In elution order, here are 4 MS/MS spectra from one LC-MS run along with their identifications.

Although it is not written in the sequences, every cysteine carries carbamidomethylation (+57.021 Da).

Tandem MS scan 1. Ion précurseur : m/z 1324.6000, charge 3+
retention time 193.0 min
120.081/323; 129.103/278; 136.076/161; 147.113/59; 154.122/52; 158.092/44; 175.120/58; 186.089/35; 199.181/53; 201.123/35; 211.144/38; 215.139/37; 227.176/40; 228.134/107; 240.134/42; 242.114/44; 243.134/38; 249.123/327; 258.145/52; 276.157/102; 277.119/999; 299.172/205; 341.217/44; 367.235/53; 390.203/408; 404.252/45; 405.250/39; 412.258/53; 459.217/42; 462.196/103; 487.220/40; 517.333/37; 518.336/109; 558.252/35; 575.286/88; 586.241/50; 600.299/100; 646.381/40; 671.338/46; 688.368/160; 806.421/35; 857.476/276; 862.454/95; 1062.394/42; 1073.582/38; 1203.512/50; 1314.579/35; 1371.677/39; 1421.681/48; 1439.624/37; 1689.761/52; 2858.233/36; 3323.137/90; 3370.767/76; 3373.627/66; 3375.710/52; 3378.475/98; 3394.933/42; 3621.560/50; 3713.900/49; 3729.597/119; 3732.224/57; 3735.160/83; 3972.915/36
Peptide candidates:
* FEIINAIYEPTEEECEWKPDEEDEISEELKEK as its M+1 isotope [85%]
* FEIIN(+0.98)AIYEPTEEECEWKPDEEDEISEELKEK [5%]
Molecular formula: C174H260N38O66S
Cleavages seen: 11 of 31
Matched peaks for the first candidate:
147.113,y1+
276.157,y2+
404.252,y3+
517.333,y4+
646.381,y5+
862.454,y7+
1689.761,y14+
1439.624,y23++
277.119,b2+
390.203,b3+
688.368,b6+
129.103,y1-H2O+
258.145,y2-H2O+
600.299,b5-NH3+
671.338,b6-NH3+
249.123,a2+
158.092,internal-NA-CO
186.089,internal-NA
199.181,internal-II-CO
201.123,internal-IS
215.139,internal-EI-CO
227.176,internal-II
228.134,internal-IN
243.134,internal-EI
299.172,internal-INA
341.217,internal-IIN
412.258,internal-IINA
586.241,internal-PTEEE
120.081,imm(F)
136.076,imm(Y)
518.336,y4+ isotope

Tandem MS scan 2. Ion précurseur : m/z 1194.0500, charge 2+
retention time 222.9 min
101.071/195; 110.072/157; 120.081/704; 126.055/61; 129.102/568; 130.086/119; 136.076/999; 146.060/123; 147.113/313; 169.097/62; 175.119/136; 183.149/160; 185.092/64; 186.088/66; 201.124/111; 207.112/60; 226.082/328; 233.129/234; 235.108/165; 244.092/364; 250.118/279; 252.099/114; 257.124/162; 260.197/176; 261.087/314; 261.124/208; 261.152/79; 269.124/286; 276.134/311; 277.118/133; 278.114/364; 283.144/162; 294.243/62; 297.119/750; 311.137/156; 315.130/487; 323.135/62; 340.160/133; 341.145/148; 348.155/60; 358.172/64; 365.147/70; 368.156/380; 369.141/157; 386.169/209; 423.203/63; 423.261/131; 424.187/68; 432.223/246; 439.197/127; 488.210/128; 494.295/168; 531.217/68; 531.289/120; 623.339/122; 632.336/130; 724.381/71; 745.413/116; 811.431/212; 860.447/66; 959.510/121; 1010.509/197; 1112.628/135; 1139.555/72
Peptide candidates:
* ENAAYFQFFEEAQSTEAYLK as its M+1 isotope [90%]
Molecular formula: C110H152N24O36
Cleavages seen: 12 of 19
Matched peaks:
147.113,y1+
260.197,y2+
423.261,y3+
494.295,y4+
623.339,y5+
724.381,y6+
811.431,y7+
1010.509,y9+
1139.555,y10+
244.092,b2+
315.130,b3+
386.169,b4+
129.102,y1-H2O+
130.086,y1-NH3+
226.082,b2-H2O+
297.119,b3-H2O+
368.156,b4-H2O+
369.141,b4-NH3+
531.217,b5-H2O+
358.172,a4+
186.088,internal-NA
207.112,internal-AY-CO
235.108,internal-AY
257.124,internal-NAA
276.134,internal-FQ
277.118,internal-FE
283.144,internal-YF-CO
311.137,internal-YF
423.203,internal-FQF
424.187,internal-FFE
439.197,internal-YFQ
101.071,imm(Q)
120.081,imm(F)
136.076,imm(Y)

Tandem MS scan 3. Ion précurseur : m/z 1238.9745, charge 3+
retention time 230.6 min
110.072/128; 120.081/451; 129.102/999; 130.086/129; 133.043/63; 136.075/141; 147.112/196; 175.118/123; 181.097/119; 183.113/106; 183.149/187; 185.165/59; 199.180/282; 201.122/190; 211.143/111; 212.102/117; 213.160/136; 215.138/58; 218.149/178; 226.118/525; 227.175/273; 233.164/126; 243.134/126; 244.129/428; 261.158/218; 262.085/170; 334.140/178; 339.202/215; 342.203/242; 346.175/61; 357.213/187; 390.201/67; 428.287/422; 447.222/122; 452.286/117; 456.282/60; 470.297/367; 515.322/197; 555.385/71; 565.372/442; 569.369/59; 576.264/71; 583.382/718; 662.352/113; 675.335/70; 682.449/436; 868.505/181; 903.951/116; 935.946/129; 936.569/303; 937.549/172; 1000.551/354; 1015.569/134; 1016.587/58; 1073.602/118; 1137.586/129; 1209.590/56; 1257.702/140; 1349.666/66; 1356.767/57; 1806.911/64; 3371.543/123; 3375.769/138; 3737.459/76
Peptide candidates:
* LLDKLVGEFLEVTCINPTFICDHPQIM(+15.99)SPLAK [99%]
Molecular formula: C167H268N40O49S3
Cleavages seen: 16 of 31
Matched peaks:
147.112,y1+
218.149,y2+
428.287,y4+
515.322,y5+
662.352,y6+
1000.551,y9+
935.946,y16++
227.175,b2+
342.203,b3+
470.297,b4+
583.382,b5+
682.449,b6+
868.505,b8+
1015.569,b9+
1257.702,b11+
1356.767,b12+
129.102,y1-H2O+
130.086,y1-NH3+
201.122,y2-NH3+
1073.602,y10-CH4SO+
1806.911,y16-CH4SO+
452.286,b4-H2O+
565.372,b5-H2O+
1349.666,b23-NH3++
199.180,a2+
555.385,a5+
183.149,internal-PL-CO
185.165,internal-LV-CO
211.143,internal-PL
212.102,internal-NP
213.160,internal-LV
215.138,internal-LE-CO
226.118,internal-PQ
233.164,internal-FL-CO
243.134,internal-LE
244.129,internal-DK
261.158,internal-FL
262.085,internal-TC
334.140,internal-GEF
339.202,internal-PQI
346.175,internal-PTF
357.213,internal-LDK
390.201,internal-EFL
447.222,internal-GEFL
456.282,internal-DKLV
110.072,imm(H)
120.081,imm(F)
133.043,imm(C(cam))

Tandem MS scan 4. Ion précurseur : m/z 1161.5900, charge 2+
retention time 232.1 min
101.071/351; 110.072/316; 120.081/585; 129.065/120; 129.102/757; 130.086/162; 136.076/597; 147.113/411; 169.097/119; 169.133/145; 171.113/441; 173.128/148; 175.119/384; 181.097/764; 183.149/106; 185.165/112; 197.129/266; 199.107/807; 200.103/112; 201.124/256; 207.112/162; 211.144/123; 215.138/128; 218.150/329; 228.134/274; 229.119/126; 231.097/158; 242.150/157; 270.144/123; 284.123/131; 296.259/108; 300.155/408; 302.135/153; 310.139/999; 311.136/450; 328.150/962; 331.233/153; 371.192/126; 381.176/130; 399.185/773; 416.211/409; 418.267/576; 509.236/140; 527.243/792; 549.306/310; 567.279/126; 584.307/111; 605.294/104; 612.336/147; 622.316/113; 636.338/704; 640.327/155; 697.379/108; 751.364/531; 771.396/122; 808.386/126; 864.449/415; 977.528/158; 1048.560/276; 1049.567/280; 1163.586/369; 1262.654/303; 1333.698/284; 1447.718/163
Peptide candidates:
* YAPTEAQLNAVDALIDSMSLAK as its M+1 isotope [90%]
Molecular formula: C101H165N25O35S
Cleavages seen: 13 of 21
Matched peaks:
147.113,y1+
218.150,y2+
331.233,y3+
418.267,y4+
549.306,y5+
636.338,y6+
751.364,y7+
864.449,y8+
977.528,y9+
1048.560,y10+
1163.586,y11+
1262.654,y12+
1333.698,y13+
129.102,y1-H2O+
130.086,y1-NH3+
201.124,y2-NH3+
207.112,a2+
270.144,internal-APT
284.123,internal-TEA-H2O
300.155,internal-DAL
302.135,internal-TEA
310.139,internal-PTE-H2O
328.150,internal-PTE
399.185,internal-APTE
527.243,internal-PTEAQ
640.327,internal-PTEAQL
101.071,imm(Q)
136.076,imm(Y)
1049.567,y10+ isotope

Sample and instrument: Taxon: Homo sapiens. Conditions of this sample: strain: primary human umbilical vein endothelial cells (HUVEC); material: cells; extract: nuclear protein fraction; treatment: untreated control; method: Q Exactive, data-dependent label-free. The protease here was trypsin. The technique used to fragment the peptides was HCD.